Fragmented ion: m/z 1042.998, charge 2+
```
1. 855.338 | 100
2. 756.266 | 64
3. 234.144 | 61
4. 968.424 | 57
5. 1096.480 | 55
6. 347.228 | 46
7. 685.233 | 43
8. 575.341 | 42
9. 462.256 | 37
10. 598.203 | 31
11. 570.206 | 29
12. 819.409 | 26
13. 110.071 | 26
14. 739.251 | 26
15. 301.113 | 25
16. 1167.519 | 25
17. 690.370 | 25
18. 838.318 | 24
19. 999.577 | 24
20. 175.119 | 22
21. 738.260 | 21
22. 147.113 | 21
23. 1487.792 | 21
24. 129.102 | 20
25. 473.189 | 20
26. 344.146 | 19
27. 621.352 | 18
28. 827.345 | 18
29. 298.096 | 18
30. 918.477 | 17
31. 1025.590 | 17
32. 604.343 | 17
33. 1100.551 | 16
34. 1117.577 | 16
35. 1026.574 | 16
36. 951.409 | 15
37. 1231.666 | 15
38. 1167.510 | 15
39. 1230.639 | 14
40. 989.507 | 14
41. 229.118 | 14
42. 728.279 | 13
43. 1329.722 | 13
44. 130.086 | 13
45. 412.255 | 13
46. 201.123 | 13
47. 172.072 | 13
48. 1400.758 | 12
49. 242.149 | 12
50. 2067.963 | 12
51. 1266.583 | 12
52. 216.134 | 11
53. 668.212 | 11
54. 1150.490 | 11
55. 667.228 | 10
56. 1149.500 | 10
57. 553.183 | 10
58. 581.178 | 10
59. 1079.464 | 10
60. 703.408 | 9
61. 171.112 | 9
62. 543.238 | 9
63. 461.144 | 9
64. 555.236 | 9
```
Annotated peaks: y1+ (147.11), y2+ (234.14), y3+ (347.23), y4+ (462.26), y5+ (575.34), y6+ (690.37), y7+ (819.41), y8+ (918.48), y9+ (989.51), y10+ (1117.58), y12+ (1329.72), y13+ (1400.76), y14+ (1487.79), b2+ (172.07), b3+ (301.11), b4+ (461.14), b5+ (598.20), b6+ (685.23), b7+ (756.27), b8+ (855.34), b9+ (968.42), b10+ (1096.48), b11+ (1167.52), b12+ (1266.58), y1-H2O+ (129.10), y1-NH3+ (130.09), y2-H2O+ (216.13), y10-NH3+ (1100.55), b5-NH3+ (581.18), b6-H2O+ (667.23), b6-NH3+ (668.21), b7-H2O+ (738.26), b7-NH3+ (739.25), b8-NH3+ (838.32), b10-NH3+ (1079.46), b11-H2O+ (1149.50), b11-NH3+ (1150.49), a5+ (570.21), a7+ (728.28), a8+ (827.35), internal AV (171.11), internal LS (201.12), internal VE (229.12), internal IQ (242.15), internal C[Carbamidomethyl]H (298.10), internal VED (344.15), internal AVIQ (412.26), internal EDLD (473.19), Imm-H (110.07)
Candidates, best first: {"NGEC[Carbamidomethyl]HSAVIQAVEDLDLSK": "99%"}
Modifications: carbamidomethylation on C4
Formula: C86H141N25O33S
Theoretical neutral mass: 2083.9844 Da
Matched intensity: 84%
Cleavages seen: 17 of 18
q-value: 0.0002
Observed mass: 2083.981 Da

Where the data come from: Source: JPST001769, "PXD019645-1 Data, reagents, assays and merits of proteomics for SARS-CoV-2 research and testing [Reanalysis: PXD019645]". Protein digestion was performed with trypsin. The spectra were recorded on Orbitrap Fusion Lumos.